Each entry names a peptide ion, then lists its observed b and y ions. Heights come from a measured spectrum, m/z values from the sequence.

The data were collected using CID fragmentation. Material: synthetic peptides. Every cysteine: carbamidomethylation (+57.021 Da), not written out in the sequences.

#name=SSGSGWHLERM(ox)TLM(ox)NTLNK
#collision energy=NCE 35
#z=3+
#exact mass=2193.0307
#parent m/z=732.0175
m/e	I(rel)	annotation
1605.7148	1	b14
1458.6794	1	b13
1253.6340	1	y10
1244.5477	1	b11
1097.5330	5	y9
1097.5123	5	b10
1054.0066	5	y18++
1024.4698	42	b18++
981.9799	16	y16++
967.4484	29	b17++
950.4976	20	y8
941.4112	12	b9
938.4639	55	y15++
910.9064	41	b16++
909.9531	32	y14++
860.3825	16	b15++
849.4499	13	y7
816.9135	100	y13++
812.3686	23	b8
803.3610	12	b14++
748.3840	41	y12++
736.3658	5	y6
699.2845	73	b7
691.8420	28	y11++
673.3013	19	b12++
627.3207	18	y10++
589.3304	11	y5
562.2256	6	b6
549.2701	16	y9++
549.2598	16	b10++
475.2875	4	y4
471.2092	2	b9++
376.1463	4	b5
374.2398	4	y3
350.1459	1	b7++
319.1248	5	b4
295.1689	2	y5++
261.1557	14	y2
238.1474	1	y4++
232.0928	2	b3

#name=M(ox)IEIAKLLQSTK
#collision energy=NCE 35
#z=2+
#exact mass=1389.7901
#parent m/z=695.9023
m/e	I(rel)	annotation
1244.6919	9	b11
1243.7620	4	y11
1143.6442	6	b10
1130.6780	56	y10
1056.6122	21	b9
1001.6354	62	y9
928.5536	23	b8
888.5513	100	y8
817.5142	64	y7
815.4695	17	b7
702.3855	2	b6
689.4192	55	y6
622.8496	10	b11++
622.3846	10	y11++
576.3351	42	y5
574.2905	16	b5
572.3257	2	b10++
565.8426	28	y10++
503.2534	23	b4
501.3213	7	y9++
463.2511	23	y4
409.2607	1	y7++
408.2384	1	b7++
390.1693	60	b3
351.6964	1	b6++
345.2133	1	y6++
335.1925	27	y3
261.1267	19	b2
248.1605	6	y2

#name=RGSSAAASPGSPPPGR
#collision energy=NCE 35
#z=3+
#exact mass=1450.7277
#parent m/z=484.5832
m/e	I(rel)	annotation
1026.4963	1	b12
993.5112	1	y11
929.4435	7	b11
851.4370	1	y9
842.4115	2	b10
785.3900	1	b9
764.4050	12	y8
688.3373	73	b8
667.3522	8	y7
648.3206	1	y15++
639.3153	1	b15++
619.8098	2	y14++
610.3307	5	y6
601.3052	16	b7
576.2938	1	y13++
562.2782	1	b13++
532.7778	1	y12++
530.2681	4	b6
523.2987	43	y5
513.7518	5	b12++
497.2592	1	y11++
465.2254	52	b11++
461.7407	1	y10++
459.2310	1	b5
426.2459	21	y4
426.2221	21	y9++
421.7094	6	b10++
393.1987	3	b9++
388.1939	1	b4
382.7061	100	y8++
344.6723	24	b8++
334.1797	1	y7++
329.1932	4	y3
305.6690	4	y6++
301.1619	4	b3
301.1562	4	b7++
265.6377	1	b6++
262.1530	22	y5++
232.1404	1	y2
230.1192	1	b5++
214.1299	1	b2
213.6266	2	y4++
175.1190	1	y1
165.1002	1	y3++

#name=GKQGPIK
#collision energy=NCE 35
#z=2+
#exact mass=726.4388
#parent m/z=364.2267
m/e	I(rel)	annotation
670.4246	1	y6
581.3406	100	b6
542.3297	1	y5
468.2565	77	b5
414.2711	2	y4
371.2037	2	b4
357.2496	6	y3
335.7159	46	y6++
314.1823	5	b3
291.1739	4	b6++
260.1969	28	y2
234.6319	6	b5++
186.1237	1	b2
186.1055	1	b4++
147.1128	34	y1